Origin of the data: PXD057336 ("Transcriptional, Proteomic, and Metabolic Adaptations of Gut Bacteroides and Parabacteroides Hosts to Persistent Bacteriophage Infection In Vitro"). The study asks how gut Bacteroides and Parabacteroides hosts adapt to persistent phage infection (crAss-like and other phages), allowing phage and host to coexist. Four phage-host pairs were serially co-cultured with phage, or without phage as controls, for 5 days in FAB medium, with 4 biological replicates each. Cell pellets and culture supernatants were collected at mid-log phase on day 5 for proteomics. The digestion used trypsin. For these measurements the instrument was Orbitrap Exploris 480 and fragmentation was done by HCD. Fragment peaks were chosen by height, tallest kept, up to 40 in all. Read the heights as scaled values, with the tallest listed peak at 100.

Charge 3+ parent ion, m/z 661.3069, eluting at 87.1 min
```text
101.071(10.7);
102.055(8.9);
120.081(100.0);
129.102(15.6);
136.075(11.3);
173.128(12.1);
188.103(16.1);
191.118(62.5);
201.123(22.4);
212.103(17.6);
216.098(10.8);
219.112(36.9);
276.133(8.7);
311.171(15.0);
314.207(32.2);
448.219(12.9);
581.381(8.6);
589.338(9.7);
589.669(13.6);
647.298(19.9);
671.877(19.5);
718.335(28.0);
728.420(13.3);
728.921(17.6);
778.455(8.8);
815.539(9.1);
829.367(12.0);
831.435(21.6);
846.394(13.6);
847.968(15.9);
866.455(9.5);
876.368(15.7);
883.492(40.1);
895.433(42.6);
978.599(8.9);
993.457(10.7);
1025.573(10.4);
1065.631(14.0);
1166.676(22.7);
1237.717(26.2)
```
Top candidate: QYPSEAAELFQAAEDNAK (90%)
Modifications: none
Elemental formula: C86H128N22O32
Precursor error: -3.8 ppm
Explained intensity: 33%
Backbone bonds with an ion: 5 of 17
Fragment assignments:
* 101.071 = a1
* 102.055 = E immonium
* 120.081 = F immonium
* 129.102 = y1-H2O
* 136.075 = Y immonium
* 201.123 = y2-NH3
* 647.298 = y6
* 718.335 = y7
* 829.367 = y8-NH3
* 846.394 = y8
* 876.368 = b8
* 993.457 = y9
Probable second peptide in the scan: AFAGADTLATSYALATAIKK, charge 3, m/z 662.03; its peaks: b2 219.112, y9 978.599, y10 1065.631, y11 1166.676, y12 1237.717